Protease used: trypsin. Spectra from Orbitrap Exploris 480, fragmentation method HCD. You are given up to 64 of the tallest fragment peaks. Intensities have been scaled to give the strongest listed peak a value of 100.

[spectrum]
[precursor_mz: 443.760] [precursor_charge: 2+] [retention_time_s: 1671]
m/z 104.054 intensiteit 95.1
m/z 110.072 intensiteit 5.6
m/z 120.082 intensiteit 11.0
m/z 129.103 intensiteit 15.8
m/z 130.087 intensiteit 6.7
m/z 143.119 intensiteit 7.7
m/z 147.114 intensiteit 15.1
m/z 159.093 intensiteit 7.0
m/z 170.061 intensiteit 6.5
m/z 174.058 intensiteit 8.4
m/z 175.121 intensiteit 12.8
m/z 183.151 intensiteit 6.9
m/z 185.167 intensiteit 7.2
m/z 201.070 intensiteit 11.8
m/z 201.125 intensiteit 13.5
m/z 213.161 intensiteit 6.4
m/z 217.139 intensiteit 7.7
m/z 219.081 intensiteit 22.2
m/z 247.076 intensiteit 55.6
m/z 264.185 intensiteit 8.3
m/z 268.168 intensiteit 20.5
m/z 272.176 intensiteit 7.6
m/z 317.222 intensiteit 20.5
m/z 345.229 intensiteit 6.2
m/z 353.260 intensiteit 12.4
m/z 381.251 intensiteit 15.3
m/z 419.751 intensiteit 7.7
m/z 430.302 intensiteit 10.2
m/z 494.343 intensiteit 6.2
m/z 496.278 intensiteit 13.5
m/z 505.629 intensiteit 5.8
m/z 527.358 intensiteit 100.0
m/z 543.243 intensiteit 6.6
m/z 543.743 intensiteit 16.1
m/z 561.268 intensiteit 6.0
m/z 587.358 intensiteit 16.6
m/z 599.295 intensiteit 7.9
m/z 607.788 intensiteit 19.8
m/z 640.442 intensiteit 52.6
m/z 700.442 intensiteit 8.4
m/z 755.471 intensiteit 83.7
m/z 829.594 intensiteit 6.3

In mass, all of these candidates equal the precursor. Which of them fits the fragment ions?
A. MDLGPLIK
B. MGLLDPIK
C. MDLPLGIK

C; MDLPLGIK.

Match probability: 0.99
Fragment ions: {"immonium M": 104.054, "y1-H2O": 129.103, "y1-NH3": 130.087, "y1": 147.114, "a2": 219.081, "b2": 247.076, "y5^2": 264.185, "PLG internal": 268.168, "y3": 317.222, "LPLG internal": 381.251, "y4": 430.302, "y5": 527.358, "y6": 640.442, "y7": 755.471}